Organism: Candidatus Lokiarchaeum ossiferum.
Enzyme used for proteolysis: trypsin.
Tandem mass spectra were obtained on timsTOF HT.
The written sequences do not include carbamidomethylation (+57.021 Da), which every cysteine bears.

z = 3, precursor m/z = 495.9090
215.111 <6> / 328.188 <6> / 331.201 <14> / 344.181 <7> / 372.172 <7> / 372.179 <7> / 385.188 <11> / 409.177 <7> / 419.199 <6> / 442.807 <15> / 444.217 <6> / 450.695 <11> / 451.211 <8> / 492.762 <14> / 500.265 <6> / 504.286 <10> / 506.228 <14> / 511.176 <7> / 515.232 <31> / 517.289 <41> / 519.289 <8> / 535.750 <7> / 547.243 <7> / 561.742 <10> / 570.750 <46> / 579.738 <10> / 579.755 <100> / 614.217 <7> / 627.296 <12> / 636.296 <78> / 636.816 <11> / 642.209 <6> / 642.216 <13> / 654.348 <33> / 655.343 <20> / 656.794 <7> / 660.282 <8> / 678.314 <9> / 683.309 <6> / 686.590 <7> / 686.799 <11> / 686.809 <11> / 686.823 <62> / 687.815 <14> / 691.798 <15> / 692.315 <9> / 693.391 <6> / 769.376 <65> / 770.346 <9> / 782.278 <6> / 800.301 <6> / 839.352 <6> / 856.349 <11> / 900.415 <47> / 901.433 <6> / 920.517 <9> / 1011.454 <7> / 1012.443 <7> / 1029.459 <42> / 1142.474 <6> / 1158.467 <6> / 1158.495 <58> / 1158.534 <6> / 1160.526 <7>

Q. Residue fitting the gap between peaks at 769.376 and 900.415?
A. The gap amounts to 131.039; the matching residue is methionine (M) at residue mass 131.040.

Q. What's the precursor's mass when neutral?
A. The expression (m/z − 1.00728) × 3 evaluates to 1484.705 Da.

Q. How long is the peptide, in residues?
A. It has 12 residues.

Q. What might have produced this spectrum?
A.
  ITIEEMDHWGVR [secure, 99%]

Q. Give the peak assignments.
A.
517.29 → y4
654.35 → y5
769.38 → y6
385.19 → y6^2
900.42 → y7
1029.46 → y8
515.23 → y8^2
1158.50 → y9
579.76 → y9^2
636.30 → y10^2
686.82 → y11^2
500.27 → y4-NH3
1011.45 → y8-H2O
506.23 → y8-H2O^2
570.75 → y9-H2O^2
627.30 → y10-H2O^2
678.31 → y11-NH3^2
344.18 → int TIE
372.18 → int IEE

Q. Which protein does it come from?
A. 3-ketoacyl-CoA thiolase (NEF87_001314, A0ABY6HRC0), residues 187 to 198.